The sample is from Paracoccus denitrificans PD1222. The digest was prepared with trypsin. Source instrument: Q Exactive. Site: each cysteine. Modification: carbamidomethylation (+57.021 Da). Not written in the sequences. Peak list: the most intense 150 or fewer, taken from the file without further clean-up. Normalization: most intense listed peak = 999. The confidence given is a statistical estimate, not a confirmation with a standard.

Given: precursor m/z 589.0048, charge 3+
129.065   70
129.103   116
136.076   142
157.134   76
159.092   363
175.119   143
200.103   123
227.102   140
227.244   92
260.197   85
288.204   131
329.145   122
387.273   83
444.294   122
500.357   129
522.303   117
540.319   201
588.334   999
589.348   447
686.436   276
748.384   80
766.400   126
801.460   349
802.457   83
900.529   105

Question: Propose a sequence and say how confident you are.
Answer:
1. QIQVAPEVVDWLVLR (confidence 99%)

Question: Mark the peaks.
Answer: y1 175.119; y2 288.204; y3 387.273; y4 500.357; y5 686.436; y6 801.460; y7 900.529; b5 540.319; b7 766.400; b5-H2O 522.303; PE internal 227.102; imm(W) 159.092; y6 isotope 802.457

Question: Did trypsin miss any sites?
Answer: No missed sites.

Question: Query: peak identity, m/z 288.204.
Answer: m/z 288.204 is assigned as y2, that is, the last 2 residues (LR), charge 1+.

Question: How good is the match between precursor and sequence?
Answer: We calculate m/z 589.0051, so the error is -0.5 ppm.